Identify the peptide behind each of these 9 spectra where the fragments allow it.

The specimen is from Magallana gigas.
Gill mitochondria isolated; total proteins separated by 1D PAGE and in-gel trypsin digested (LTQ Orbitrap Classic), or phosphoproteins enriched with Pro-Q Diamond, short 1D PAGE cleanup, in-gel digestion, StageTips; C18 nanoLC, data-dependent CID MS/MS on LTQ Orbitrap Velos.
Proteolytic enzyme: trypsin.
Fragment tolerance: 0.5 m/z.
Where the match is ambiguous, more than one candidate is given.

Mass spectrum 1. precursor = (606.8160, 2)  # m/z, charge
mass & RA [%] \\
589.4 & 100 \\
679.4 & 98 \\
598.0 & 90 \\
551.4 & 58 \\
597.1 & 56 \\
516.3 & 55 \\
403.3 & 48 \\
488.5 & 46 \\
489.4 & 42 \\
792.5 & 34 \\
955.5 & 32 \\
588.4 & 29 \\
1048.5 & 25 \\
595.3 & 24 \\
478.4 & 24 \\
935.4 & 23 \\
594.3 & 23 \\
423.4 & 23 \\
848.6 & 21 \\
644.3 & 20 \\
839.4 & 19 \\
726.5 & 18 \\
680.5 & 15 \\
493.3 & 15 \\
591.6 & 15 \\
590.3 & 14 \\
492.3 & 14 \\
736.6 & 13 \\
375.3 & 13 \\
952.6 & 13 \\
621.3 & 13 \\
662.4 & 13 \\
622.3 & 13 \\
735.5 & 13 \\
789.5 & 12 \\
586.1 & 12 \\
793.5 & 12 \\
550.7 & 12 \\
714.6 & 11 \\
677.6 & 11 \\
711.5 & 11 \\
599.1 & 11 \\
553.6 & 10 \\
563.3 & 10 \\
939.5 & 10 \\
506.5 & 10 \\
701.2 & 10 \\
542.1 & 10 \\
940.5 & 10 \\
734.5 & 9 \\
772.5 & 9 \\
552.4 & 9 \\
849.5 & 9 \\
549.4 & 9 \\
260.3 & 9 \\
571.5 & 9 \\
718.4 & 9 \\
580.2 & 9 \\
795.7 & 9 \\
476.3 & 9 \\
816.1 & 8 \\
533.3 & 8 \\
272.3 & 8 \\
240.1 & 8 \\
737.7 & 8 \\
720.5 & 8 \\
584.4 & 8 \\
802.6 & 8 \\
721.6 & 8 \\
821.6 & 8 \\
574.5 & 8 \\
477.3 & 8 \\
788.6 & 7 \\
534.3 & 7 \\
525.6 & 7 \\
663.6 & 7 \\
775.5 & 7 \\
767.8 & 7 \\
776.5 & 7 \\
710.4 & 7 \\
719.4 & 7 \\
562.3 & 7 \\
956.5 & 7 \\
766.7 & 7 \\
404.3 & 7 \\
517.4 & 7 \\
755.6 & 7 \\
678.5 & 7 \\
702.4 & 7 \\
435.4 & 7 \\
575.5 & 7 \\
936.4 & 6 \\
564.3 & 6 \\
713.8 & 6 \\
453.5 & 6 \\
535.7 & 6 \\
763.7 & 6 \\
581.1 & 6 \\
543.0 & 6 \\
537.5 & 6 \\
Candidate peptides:
1. EQYLQQYLK - 99%
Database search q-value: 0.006
Protein: Microsomal glutathione S-transferase 2 (CGI_10007180, K1PPS9)
Peak identities:
- b2-H2O, 240.1
- y2, 260.3
- b3-H2O, 403.3
- y3, 423.4
- y7(2+), 478.4
- b4-H2O, 516.3
- y4, 551.4
- y4 M+1, 552.4
- prec-H2O(2+), 598.0
- b5-H2O, 644.3
- b5, 662.4
- y5, 679.4
- y5 M+1, 680.5
- b6-H2O, 772.5
- y6-NH3, 775.5
- y6, 792.5
- y6 M+1, 793.5
- b7-H2O, 935.4
- y7, 955.5
- y7 M+1, 956.5
- b8-H2O, 1048.5

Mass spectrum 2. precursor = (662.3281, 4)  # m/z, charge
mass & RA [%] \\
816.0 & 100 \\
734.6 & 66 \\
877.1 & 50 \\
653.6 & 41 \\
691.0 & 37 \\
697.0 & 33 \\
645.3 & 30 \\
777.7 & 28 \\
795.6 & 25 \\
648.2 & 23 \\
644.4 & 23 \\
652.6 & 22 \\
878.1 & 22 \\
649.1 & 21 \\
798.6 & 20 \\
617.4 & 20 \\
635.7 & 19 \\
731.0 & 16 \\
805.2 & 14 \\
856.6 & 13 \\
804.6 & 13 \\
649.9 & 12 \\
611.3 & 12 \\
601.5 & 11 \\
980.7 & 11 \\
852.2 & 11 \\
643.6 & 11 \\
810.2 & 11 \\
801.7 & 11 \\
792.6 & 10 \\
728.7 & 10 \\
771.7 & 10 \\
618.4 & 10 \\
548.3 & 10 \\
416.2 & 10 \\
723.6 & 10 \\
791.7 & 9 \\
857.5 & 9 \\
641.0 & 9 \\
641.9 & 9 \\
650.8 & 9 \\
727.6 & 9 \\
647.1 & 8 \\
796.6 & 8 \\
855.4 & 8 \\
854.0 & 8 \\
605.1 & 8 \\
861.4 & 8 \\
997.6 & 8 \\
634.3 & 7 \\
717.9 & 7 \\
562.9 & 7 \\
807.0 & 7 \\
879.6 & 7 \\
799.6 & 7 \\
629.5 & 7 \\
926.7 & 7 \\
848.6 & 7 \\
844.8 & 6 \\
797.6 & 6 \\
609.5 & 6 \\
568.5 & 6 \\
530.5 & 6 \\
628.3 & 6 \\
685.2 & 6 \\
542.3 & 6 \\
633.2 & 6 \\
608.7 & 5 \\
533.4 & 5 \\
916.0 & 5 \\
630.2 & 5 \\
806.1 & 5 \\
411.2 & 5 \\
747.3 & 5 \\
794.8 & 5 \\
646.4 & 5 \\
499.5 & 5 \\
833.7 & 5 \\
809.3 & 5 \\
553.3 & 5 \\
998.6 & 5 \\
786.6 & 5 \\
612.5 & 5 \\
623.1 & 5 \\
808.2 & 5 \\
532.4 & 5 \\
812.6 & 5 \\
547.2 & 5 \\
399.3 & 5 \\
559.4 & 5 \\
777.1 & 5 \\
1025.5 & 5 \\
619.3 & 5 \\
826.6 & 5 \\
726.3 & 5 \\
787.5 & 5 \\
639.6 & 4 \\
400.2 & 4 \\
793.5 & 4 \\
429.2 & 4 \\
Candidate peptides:
1. SNDELQEQIENLQVQLHHTQSR - 90%
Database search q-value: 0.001
Peak identities:
- b5, 559.4
- y5-NH3 or y15(3+), 611.3
- y10(2+), 617.4
- y5, 628.3
- y17(3+), 697.0
- y12(2+), 731.0
- y18(3+), 734.6
- b13(2+) or y19-H2O(3+), 771.7
- y13(2+), 795.6
- y20(3+), 816.0
- y14(2+), 852.2
- y21(3+), 854.0
- y16(2+), 980.7

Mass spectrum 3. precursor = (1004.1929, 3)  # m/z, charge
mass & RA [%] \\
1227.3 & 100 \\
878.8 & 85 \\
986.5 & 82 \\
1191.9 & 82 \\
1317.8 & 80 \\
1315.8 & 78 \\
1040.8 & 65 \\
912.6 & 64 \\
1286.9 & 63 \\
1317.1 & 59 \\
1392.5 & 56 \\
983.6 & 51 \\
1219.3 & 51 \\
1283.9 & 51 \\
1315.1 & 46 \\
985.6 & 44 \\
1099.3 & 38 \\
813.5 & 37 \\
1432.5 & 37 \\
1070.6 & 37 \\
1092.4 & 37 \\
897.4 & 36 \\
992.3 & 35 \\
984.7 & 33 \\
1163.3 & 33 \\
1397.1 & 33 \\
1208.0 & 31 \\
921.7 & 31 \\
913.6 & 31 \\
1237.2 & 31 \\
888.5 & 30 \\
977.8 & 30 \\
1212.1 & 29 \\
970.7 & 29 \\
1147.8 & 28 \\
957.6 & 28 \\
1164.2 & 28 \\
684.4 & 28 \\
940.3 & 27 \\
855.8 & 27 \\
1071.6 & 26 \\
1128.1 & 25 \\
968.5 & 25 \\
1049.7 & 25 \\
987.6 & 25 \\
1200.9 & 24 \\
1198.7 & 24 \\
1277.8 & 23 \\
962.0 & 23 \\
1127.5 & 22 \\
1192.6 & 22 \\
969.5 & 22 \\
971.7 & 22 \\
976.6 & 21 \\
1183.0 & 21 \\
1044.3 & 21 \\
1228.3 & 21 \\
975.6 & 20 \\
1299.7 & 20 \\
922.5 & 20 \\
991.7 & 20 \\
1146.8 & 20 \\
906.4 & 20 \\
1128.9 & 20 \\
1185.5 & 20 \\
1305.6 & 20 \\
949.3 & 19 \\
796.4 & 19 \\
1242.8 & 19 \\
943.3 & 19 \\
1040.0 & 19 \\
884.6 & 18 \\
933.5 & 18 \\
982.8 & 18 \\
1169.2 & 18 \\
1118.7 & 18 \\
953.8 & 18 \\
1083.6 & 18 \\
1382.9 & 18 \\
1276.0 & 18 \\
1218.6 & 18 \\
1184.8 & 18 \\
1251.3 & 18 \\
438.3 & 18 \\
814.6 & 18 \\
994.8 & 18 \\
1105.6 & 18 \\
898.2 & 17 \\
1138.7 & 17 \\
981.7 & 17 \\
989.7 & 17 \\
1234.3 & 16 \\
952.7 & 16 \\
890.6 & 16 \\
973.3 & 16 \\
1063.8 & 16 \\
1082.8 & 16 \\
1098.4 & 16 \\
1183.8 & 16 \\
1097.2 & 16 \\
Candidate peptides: no peptide assigned

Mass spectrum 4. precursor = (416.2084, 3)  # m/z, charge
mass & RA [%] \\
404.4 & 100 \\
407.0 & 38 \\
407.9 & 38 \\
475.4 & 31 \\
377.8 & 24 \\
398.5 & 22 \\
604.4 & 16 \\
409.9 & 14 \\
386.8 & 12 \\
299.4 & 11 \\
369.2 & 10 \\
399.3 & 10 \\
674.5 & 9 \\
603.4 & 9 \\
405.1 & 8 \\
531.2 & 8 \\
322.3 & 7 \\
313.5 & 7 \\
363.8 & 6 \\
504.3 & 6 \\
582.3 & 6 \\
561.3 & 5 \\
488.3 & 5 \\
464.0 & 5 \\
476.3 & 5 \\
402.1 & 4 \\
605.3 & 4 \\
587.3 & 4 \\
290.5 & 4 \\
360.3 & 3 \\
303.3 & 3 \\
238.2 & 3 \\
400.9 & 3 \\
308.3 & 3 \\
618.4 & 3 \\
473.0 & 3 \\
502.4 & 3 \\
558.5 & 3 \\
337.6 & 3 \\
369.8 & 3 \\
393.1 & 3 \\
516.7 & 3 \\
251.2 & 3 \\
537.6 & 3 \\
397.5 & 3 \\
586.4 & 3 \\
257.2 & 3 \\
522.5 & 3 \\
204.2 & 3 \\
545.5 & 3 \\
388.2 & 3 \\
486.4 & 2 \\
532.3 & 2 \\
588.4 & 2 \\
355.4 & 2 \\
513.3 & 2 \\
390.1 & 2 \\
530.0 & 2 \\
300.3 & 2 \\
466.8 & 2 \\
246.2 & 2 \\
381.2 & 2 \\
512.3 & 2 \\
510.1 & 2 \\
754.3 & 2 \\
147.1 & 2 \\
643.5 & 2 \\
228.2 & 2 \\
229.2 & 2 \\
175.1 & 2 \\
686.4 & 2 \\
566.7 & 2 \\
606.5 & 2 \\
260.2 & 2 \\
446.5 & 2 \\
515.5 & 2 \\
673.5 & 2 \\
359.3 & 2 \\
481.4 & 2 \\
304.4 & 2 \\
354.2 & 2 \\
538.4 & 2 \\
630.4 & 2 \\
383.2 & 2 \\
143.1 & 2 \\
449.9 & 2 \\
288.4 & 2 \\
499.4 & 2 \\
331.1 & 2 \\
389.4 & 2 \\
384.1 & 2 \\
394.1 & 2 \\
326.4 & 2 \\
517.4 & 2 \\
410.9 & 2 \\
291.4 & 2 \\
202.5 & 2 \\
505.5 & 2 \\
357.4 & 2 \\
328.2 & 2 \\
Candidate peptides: no confident match

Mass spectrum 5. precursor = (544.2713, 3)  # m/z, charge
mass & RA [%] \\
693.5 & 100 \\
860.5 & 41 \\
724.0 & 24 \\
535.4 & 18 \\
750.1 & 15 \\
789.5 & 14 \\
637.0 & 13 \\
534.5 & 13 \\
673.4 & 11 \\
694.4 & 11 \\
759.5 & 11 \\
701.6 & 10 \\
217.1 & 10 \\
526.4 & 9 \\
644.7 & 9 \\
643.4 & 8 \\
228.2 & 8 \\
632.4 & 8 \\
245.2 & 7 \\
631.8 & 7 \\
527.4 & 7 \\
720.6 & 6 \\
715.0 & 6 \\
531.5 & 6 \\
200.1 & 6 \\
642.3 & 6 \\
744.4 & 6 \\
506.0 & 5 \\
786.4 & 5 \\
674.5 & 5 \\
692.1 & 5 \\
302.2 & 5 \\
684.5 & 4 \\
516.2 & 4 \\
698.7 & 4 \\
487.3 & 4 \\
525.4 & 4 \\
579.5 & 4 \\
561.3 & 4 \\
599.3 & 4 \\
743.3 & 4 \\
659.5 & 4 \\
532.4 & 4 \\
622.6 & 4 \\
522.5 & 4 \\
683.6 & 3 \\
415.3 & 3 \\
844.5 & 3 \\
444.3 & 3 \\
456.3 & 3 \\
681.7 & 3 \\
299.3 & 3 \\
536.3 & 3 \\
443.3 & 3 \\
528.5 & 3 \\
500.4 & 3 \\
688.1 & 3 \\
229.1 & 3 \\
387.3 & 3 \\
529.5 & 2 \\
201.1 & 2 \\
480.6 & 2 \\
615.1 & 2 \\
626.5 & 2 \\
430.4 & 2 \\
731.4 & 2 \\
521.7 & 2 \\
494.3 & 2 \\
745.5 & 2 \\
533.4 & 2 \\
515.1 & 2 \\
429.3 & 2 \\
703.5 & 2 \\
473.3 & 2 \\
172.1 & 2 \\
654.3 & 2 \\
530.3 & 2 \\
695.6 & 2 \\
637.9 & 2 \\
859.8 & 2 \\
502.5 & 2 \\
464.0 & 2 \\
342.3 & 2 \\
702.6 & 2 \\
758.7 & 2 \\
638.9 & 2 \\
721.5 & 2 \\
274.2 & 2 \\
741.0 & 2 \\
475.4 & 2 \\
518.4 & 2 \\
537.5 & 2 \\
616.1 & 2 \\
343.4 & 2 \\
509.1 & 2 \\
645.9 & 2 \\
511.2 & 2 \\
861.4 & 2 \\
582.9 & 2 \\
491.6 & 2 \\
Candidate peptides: no peptide assigned

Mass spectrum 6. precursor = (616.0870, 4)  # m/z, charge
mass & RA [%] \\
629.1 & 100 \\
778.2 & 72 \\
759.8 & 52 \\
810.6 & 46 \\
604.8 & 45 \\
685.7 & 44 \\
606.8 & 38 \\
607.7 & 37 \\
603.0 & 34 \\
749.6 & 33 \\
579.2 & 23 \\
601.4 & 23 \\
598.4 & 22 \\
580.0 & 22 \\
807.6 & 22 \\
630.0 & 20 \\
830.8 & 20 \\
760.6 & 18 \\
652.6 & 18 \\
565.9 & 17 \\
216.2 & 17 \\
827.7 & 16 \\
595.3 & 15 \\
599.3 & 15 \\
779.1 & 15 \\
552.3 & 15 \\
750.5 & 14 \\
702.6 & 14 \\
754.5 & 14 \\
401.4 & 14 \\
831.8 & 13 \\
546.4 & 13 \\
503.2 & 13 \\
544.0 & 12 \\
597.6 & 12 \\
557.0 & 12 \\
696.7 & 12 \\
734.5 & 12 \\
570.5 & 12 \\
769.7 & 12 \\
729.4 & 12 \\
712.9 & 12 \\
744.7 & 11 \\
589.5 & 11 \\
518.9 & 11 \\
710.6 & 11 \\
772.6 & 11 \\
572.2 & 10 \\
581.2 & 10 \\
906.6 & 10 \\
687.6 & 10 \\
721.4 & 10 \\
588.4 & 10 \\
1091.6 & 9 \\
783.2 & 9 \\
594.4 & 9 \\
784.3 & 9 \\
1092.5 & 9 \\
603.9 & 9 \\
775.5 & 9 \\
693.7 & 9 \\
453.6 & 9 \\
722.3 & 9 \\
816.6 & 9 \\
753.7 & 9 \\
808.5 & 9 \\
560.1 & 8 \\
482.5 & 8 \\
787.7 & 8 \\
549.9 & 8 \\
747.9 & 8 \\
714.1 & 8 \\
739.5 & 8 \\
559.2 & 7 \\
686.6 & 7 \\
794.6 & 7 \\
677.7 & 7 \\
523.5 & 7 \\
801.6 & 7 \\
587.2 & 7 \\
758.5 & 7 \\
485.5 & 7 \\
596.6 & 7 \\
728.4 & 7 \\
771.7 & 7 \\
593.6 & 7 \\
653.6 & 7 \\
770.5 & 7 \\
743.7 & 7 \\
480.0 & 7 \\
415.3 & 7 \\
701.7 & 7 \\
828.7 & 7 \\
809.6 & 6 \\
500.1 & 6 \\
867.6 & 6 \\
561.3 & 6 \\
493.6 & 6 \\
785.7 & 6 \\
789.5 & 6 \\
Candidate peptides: unassigned

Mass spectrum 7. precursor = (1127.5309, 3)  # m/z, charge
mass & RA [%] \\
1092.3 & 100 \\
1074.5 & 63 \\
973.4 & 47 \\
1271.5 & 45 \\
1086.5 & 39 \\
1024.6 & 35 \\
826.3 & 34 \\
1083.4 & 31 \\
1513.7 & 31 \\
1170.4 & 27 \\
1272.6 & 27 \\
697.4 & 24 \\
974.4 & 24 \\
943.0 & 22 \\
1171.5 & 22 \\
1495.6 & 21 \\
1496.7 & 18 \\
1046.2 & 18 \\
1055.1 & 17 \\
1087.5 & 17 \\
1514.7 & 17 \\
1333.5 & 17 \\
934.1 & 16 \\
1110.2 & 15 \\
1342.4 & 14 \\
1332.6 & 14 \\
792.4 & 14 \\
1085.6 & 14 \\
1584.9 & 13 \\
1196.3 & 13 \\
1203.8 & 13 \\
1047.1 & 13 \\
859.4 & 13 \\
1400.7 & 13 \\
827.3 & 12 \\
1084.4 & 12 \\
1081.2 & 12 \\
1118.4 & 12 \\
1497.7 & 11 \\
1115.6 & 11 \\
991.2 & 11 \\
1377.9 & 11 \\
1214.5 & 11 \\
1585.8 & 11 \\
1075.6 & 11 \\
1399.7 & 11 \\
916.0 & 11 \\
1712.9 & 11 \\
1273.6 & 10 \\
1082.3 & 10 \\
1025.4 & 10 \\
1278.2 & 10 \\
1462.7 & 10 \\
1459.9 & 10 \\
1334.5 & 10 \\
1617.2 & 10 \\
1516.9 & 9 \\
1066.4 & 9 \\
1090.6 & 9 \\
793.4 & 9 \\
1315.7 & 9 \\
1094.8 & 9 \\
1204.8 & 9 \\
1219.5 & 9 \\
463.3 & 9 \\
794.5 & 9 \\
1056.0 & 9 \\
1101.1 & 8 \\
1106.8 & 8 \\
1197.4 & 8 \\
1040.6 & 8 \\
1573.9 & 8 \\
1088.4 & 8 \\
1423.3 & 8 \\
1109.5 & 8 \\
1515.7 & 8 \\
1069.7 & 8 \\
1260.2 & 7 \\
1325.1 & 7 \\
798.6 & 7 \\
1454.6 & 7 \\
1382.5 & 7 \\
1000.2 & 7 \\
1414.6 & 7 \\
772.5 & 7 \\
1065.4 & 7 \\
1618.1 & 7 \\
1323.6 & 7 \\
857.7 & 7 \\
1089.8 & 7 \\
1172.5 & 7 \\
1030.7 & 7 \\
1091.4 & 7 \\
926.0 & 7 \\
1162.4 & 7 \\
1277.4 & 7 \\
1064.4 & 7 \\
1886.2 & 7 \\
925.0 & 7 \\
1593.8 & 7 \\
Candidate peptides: unidentified

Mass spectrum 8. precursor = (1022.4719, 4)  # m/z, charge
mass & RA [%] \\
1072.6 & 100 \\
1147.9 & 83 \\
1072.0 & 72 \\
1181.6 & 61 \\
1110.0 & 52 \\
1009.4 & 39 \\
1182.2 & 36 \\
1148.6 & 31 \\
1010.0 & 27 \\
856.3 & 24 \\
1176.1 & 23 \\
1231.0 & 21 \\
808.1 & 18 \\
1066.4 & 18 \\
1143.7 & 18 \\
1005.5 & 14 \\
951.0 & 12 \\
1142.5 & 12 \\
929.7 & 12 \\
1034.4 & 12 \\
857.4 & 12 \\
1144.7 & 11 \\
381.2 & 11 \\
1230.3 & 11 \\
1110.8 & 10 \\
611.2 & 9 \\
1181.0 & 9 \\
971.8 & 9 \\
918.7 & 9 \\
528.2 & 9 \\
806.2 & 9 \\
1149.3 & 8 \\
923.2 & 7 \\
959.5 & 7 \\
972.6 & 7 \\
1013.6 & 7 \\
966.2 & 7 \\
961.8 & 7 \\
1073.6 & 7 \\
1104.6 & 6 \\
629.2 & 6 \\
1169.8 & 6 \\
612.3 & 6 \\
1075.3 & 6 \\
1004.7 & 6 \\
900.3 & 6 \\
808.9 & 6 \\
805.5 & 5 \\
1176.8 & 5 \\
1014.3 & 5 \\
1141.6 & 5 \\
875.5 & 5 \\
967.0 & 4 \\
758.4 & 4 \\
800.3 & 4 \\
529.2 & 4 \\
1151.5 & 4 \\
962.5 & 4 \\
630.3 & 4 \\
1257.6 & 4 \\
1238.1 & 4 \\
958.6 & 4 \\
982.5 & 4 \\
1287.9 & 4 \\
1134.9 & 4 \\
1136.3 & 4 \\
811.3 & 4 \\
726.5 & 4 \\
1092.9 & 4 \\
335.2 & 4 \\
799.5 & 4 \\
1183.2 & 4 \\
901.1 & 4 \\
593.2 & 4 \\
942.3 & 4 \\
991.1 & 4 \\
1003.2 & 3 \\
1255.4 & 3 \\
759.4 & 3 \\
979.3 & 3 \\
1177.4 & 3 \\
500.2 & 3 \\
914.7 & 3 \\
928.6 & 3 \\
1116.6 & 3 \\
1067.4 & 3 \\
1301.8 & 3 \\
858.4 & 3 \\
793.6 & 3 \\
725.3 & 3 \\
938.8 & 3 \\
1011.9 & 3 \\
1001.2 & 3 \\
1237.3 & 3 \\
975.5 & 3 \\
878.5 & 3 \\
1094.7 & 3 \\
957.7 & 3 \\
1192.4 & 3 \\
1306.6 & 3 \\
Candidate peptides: no reliable match

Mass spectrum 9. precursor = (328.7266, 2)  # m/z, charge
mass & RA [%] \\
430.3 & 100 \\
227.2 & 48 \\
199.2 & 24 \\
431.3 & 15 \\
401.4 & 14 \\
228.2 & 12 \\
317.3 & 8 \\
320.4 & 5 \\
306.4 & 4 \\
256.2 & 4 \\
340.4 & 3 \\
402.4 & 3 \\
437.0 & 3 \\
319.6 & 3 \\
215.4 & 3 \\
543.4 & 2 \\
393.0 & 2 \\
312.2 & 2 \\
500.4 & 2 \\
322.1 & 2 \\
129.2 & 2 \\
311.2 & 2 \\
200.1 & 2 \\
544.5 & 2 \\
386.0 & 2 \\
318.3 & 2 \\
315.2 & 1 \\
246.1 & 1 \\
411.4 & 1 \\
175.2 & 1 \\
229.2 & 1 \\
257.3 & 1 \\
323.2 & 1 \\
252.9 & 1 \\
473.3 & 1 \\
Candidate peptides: no confident match